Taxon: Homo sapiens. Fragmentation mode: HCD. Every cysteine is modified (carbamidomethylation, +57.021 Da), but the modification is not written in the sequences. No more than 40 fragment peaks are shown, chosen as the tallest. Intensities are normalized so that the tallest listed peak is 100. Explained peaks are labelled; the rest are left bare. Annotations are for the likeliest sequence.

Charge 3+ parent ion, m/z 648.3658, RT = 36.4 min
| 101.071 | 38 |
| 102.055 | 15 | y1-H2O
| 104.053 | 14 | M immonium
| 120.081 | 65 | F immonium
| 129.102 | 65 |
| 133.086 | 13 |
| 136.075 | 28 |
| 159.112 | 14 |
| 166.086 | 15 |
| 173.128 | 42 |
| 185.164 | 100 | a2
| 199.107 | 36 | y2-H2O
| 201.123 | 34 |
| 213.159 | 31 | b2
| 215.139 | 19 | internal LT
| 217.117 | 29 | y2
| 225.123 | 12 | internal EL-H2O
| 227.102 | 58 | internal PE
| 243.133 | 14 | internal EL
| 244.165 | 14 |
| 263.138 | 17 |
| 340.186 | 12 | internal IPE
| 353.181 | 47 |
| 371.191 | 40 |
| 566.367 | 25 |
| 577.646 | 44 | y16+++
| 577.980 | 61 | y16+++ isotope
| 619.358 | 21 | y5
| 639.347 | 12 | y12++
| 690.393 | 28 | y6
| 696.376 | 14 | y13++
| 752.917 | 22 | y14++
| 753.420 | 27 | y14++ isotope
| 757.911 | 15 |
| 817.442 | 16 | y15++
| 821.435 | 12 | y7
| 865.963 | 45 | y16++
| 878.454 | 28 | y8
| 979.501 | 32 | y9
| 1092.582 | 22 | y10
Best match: VIPELNGKLTGMAFRVPT
Est. probability: 0.99
Other possibilities: nothing close
Theoretical neutral mass: 1942.0710 Da; Precursor mass error: +2.3 ppm; Explained intensity: 66%; Organism: Homo sapiens; Order not fixed by the main ion series: V1-I2, G7-K8, F14-V16, P17-T18